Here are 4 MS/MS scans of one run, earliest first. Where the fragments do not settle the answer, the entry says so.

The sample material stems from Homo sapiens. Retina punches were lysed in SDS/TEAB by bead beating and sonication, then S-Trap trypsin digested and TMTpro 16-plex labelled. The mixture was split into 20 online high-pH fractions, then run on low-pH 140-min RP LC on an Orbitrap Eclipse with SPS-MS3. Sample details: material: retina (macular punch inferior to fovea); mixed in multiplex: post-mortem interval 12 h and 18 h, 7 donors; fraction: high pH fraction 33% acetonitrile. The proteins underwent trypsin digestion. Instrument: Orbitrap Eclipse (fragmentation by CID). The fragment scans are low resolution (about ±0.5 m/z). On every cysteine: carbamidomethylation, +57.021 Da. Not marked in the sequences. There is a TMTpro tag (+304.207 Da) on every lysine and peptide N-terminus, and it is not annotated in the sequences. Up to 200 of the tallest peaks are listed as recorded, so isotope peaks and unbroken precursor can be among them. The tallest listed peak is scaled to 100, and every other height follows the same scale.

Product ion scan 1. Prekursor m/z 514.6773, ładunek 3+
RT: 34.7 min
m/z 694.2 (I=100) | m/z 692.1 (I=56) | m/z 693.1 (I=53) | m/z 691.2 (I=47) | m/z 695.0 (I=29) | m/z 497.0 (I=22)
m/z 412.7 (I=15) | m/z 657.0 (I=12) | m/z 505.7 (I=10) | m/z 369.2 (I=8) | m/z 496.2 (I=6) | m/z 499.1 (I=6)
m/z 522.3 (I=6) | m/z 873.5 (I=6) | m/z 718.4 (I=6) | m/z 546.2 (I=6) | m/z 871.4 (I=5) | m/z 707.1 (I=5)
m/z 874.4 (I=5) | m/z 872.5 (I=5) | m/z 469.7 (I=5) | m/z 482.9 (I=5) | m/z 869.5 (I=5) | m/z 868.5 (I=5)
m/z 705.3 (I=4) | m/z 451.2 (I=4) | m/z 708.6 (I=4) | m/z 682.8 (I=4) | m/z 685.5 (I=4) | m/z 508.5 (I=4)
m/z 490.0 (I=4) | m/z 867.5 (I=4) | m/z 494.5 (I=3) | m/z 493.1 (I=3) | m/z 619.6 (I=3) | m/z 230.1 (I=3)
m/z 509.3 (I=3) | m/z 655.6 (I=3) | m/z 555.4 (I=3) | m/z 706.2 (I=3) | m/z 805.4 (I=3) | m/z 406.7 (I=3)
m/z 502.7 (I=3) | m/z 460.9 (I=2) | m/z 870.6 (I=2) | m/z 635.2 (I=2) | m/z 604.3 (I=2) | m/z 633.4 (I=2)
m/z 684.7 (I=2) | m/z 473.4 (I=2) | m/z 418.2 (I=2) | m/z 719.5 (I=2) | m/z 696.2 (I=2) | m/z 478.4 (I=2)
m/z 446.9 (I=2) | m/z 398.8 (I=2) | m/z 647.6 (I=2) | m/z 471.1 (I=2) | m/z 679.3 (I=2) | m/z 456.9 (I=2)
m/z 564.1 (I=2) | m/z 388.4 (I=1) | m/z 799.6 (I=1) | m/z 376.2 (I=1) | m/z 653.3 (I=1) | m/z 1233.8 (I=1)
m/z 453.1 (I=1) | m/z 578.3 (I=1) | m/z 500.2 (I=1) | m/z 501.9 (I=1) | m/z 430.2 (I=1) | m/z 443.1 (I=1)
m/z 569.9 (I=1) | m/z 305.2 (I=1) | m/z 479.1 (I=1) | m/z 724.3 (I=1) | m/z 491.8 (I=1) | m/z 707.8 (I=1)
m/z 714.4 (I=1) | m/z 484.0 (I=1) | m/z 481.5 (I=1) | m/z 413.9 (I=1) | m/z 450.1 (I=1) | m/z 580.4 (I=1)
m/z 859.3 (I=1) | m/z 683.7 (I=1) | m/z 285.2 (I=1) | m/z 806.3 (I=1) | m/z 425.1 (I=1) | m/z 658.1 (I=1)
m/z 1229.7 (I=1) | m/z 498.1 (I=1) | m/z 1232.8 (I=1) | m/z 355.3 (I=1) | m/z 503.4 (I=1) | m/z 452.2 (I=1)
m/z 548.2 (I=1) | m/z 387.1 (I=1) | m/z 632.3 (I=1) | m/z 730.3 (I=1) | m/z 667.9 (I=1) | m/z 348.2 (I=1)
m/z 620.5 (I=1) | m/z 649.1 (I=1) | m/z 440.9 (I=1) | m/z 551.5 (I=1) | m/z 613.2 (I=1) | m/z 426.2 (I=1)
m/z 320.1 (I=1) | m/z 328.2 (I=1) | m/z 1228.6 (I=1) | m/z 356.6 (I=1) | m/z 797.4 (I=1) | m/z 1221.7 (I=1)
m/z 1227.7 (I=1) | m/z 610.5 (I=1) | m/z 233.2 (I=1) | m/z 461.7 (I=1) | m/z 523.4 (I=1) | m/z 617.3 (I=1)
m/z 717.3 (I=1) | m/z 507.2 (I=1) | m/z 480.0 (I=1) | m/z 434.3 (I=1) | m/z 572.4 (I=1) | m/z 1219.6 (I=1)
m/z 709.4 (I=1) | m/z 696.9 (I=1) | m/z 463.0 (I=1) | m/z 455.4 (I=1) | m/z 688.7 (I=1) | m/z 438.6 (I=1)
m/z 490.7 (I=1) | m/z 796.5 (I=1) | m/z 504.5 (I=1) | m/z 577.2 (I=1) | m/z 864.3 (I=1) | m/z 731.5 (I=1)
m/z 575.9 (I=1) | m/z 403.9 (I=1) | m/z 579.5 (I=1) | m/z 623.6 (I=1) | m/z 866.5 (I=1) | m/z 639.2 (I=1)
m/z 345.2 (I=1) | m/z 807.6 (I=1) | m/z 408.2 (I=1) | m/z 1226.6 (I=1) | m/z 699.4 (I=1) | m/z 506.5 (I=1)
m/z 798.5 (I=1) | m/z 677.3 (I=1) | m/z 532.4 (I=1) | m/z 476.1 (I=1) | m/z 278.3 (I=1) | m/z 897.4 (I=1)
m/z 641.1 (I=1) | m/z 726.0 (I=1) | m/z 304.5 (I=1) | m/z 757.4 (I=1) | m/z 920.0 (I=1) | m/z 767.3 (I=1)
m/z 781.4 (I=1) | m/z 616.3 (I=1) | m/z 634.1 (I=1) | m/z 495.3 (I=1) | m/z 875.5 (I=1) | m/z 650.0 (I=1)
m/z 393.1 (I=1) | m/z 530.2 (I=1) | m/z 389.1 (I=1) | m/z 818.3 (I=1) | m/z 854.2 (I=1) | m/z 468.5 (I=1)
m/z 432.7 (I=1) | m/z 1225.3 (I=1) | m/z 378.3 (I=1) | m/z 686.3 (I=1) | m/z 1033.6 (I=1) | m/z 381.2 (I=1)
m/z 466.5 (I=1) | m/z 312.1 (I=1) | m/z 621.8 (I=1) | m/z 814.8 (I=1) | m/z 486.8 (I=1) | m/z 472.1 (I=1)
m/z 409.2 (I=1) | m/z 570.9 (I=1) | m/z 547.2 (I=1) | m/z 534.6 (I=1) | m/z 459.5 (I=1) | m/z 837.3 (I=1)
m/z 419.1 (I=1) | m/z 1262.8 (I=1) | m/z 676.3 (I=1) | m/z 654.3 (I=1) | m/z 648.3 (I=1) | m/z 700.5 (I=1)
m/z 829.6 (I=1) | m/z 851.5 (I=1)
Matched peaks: none
Proposed sequence: unassigned

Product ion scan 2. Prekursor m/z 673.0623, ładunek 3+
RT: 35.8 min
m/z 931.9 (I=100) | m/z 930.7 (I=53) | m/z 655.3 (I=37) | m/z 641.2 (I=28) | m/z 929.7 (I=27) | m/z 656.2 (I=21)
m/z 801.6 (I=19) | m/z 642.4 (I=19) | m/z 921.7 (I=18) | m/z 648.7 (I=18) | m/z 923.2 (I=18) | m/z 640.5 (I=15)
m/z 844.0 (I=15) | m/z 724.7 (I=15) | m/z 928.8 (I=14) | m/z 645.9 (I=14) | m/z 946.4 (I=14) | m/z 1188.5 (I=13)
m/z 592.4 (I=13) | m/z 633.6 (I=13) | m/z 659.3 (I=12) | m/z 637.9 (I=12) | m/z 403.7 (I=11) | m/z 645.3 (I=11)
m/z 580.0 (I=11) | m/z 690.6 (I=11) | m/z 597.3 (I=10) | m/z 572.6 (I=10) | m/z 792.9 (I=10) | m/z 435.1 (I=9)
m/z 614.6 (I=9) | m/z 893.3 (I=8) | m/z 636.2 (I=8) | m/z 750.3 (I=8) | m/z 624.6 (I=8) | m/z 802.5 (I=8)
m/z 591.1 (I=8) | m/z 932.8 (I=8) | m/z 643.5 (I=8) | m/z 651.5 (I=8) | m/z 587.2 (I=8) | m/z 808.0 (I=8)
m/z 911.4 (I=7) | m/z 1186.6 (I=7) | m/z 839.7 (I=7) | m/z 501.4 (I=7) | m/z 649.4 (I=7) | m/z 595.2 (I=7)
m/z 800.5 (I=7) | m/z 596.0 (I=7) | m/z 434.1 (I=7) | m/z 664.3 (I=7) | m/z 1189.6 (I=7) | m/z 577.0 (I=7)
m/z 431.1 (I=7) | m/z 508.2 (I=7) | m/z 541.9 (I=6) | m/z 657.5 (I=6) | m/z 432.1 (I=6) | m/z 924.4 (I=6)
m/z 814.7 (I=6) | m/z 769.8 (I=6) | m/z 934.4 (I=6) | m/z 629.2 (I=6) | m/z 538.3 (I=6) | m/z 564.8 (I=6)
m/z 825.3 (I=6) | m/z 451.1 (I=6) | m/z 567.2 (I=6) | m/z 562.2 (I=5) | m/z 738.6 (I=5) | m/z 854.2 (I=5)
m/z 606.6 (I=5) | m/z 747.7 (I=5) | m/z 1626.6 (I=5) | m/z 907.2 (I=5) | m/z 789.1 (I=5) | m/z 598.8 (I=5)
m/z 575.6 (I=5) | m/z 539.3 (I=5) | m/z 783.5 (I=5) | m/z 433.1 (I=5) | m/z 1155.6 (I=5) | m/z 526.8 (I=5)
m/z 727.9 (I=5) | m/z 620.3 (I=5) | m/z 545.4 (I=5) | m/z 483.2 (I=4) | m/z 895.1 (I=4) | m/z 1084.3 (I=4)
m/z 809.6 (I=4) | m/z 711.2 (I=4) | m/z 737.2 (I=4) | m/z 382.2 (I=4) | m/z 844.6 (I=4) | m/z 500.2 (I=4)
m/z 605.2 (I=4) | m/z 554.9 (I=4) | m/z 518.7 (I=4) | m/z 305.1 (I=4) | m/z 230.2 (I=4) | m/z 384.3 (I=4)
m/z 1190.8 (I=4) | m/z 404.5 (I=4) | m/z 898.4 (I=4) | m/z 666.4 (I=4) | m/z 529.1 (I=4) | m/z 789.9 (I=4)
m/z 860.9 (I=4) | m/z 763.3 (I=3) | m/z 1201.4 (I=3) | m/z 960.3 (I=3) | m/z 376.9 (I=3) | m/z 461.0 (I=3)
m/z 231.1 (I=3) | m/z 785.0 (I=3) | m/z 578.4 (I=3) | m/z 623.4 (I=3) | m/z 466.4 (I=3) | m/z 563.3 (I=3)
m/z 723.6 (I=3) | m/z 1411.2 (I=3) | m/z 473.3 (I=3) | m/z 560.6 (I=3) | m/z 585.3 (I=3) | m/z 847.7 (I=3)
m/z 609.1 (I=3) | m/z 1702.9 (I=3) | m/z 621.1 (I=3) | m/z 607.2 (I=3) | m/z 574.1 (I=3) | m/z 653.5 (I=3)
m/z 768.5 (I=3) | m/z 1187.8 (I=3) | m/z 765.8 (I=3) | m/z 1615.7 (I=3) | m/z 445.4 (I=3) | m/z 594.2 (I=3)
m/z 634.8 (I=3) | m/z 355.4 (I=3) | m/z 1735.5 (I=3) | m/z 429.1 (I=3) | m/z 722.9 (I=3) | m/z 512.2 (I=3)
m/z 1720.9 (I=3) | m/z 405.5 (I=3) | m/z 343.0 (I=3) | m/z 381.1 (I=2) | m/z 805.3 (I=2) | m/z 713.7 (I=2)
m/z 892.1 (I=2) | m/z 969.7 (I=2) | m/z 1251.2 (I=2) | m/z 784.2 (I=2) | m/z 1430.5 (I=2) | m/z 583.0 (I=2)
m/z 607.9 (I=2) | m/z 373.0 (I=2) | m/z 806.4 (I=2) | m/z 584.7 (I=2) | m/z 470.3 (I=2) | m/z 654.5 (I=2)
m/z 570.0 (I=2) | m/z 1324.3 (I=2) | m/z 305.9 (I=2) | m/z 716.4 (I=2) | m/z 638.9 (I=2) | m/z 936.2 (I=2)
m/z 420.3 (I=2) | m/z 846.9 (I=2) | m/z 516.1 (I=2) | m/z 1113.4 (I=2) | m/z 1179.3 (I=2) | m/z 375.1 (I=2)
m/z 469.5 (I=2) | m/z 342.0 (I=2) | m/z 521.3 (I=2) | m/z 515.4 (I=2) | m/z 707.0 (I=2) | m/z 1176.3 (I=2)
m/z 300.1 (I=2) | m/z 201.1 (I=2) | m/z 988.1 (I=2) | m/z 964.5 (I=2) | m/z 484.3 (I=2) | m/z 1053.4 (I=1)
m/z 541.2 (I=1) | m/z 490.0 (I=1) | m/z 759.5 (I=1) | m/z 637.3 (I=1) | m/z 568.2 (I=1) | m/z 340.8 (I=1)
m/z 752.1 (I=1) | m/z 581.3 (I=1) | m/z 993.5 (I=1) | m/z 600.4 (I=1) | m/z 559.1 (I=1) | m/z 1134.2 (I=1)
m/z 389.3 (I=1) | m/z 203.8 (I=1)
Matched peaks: none
Proposed sequence: unidentified

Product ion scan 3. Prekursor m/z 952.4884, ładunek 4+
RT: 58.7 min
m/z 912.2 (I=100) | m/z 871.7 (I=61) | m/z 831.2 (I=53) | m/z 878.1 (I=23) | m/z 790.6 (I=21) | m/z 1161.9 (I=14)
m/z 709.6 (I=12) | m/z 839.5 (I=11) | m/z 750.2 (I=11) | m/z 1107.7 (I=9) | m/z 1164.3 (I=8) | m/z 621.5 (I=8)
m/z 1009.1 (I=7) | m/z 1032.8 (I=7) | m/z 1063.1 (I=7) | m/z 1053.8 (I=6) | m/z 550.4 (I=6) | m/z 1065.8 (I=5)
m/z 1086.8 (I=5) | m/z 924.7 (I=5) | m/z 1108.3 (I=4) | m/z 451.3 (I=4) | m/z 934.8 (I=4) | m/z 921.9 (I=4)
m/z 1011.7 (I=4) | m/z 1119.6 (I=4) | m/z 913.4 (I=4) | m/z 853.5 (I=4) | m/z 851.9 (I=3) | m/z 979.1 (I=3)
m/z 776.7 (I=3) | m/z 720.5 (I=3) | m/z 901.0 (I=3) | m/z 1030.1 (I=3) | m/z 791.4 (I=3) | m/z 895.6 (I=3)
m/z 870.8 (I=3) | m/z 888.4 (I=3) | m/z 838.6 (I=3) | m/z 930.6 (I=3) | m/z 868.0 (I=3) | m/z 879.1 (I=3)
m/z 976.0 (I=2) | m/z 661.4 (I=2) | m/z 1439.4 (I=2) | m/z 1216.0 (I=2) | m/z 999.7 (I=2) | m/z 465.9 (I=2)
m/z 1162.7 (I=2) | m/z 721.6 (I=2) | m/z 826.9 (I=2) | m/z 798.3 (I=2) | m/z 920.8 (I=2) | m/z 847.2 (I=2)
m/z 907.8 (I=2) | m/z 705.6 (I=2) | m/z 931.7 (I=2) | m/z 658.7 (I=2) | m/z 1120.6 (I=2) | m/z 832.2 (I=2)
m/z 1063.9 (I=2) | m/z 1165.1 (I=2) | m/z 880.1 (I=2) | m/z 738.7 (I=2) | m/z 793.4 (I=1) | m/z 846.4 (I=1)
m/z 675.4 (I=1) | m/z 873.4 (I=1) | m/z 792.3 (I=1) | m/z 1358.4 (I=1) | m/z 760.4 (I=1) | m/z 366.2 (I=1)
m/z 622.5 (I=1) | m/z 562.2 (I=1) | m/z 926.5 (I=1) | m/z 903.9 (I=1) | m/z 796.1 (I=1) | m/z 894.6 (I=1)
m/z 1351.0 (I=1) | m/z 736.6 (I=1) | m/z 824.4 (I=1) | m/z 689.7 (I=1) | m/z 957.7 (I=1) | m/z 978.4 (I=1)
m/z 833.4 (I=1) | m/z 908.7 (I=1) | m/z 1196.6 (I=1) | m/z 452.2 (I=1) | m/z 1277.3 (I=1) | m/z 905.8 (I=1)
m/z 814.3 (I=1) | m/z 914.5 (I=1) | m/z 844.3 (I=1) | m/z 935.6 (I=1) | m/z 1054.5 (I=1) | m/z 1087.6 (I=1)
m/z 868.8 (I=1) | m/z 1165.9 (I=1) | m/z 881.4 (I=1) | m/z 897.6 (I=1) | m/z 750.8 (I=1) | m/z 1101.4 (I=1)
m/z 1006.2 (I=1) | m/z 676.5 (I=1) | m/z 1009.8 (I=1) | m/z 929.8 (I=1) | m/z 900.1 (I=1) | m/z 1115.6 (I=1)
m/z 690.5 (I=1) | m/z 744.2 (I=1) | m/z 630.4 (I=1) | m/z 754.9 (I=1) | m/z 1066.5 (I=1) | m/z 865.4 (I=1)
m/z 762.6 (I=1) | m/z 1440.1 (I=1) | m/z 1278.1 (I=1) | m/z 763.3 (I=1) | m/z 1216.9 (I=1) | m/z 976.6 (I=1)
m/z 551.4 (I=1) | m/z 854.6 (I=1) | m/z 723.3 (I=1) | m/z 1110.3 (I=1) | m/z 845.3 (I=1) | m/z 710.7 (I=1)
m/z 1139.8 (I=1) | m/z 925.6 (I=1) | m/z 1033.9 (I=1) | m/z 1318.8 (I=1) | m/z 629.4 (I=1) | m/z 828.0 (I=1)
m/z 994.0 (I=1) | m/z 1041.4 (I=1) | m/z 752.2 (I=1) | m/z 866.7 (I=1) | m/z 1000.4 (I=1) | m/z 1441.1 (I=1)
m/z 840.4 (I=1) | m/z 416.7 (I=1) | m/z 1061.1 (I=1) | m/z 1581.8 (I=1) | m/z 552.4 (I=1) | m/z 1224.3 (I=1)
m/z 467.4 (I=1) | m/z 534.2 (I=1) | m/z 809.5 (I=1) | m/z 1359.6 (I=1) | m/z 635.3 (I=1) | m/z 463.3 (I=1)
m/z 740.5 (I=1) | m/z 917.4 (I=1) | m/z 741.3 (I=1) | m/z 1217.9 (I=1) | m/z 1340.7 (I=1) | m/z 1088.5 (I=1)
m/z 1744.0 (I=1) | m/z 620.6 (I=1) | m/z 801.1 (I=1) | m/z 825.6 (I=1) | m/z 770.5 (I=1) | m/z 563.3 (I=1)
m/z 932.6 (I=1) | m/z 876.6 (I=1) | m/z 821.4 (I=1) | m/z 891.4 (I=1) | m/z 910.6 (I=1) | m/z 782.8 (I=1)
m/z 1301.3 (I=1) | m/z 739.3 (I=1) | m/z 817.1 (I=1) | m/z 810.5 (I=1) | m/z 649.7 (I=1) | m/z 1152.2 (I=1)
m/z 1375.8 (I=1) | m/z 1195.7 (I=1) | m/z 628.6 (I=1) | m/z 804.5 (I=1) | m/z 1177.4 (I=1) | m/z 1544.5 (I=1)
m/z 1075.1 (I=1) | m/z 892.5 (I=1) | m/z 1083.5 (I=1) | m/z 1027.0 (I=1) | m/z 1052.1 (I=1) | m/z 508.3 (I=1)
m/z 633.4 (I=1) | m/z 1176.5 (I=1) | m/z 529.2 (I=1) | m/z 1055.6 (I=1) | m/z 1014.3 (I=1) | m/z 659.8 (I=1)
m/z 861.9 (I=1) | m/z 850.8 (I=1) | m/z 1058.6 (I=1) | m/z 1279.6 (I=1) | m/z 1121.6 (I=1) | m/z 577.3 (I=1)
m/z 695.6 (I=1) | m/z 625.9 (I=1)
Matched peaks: none
Proposed sequence: unassigned

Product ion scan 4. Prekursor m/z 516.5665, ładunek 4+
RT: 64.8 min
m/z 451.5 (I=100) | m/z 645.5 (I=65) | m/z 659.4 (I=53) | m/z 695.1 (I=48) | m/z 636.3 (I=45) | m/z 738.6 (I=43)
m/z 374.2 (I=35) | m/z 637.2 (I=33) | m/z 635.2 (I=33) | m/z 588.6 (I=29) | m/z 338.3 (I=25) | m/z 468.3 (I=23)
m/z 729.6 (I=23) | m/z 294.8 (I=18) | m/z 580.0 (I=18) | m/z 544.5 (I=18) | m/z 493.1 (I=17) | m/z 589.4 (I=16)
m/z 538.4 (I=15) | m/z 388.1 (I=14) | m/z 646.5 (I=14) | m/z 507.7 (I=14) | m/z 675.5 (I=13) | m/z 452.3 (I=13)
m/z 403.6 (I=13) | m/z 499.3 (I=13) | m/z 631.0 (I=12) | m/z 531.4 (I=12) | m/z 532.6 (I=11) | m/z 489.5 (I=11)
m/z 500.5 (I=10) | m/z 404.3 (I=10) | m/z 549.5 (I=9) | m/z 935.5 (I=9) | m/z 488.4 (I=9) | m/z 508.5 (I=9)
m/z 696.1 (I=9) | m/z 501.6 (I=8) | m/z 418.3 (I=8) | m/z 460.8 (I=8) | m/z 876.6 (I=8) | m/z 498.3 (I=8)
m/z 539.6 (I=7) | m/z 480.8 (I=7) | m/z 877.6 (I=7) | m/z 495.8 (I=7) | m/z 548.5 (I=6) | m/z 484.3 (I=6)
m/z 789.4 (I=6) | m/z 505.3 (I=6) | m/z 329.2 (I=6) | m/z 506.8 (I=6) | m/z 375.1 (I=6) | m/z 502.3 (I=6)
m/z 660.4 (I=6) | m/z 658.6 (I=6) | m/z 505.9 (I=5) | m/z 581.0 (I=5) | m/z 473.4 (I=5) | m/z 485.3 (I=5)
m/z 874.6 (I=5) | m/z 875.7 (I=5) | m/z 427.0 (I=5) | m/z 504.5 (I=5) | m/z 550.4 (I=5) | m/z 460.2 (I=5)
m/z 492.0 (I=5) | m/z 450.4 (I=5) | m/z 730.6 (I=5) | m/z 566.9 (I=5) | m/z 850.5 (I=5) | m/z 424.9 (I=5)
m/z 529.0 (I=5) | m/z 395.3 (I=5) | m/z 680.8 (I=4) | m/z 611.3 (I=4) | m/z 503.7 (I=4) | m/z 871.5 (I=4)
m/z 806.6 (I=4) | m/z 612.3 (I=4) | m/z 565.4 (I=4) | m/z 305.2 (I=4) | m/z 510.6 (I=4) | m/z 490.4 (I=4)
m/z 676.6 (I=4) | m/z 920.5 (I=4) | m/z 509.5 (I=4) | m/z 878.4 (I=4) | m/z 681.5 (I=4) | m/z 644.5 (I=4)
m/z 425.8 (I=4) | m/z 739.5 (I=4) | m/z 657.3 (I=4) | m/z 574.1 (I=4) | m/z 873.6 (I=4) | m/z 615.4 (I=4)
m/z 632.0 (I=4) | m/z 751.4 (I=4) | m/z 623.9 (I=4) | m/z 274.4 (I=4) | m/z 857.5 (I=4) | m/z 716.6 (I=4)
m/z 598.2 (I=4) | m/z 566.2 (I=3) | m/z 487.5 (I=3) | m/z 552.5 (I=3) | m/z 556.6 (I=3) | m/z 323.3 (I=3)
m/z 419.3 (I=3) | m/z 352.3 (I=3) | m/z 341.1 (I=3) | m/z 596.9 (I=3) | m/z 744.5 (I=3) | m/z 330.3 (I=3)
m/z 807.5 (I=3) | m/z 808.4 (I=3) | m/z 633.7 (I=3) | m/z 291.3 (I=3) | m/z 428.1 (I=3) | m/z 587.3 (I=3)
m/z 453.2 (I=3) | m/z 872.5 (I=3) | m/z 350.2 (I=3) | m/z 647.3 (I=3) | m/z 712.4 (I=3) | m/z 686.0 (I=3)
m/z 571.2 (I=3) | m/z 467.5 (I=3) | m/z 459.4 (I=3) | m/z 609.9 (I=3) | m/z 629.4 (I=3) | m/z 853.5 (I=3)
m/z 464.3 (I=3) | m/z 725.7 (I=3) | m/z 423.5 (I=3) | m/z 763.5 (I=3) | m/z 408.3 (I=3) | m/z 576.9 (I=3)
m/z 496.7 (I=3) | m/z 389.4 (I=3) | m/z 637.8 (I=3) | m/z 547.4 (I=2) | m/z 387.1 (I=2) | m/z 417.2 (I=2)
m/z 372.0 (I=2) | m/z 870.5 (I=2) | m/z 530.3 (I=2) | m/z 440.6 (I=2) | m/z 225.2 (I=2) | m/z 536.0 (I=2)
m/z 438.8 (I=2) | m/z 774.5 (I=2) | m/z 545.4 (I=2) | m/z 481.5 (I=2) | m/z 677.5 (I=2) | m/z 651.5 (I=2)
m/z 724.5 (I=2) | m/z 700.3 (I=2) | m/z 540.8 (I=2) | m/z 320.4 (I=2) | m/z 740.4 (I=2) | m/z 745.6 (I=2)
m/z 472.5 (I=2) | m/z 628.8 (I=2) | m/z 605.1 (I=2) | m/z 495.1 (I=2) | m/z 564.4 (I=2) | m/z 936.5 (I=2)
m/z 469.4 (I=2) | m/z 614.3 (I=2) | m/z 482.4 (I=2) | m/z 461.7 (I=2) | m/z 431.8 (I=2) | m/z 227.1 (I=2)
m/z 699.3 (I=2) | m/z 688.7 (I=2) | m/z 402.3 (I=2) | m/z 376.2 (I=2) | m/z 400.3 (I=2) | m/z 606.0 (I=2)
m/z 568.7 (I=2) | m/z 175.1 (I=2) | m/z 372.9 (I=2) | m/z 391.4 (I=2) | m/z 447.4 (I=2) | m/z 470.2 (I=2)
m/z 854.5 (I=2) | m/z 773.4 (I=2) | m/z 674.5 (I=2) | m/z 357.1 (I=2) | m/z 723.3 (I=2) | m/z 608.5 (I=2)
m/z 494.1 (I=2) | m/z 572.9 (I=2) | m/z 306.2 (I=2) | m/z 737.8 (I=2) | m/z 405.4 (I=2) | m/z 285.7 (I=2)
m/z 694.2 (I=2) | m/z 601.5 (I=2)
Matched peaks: 294.8: y2++ | 338.3: y3++ | 451.5: y1 | 452.3: y1 13C | 538.4: b7++ or b12+++ | 580.0: b8-H2O++ | 588.6: y2 | 645.5: b9++ | 675.5: y3 | 676.6: y3 13C | 695.1: b10++ | 729.6: b11-H2O++ | 738.6: b11++
Proposed sequence: RLESIATTLVSHK
Reliability: fairly confident, 85%
Not ruled out: none in contention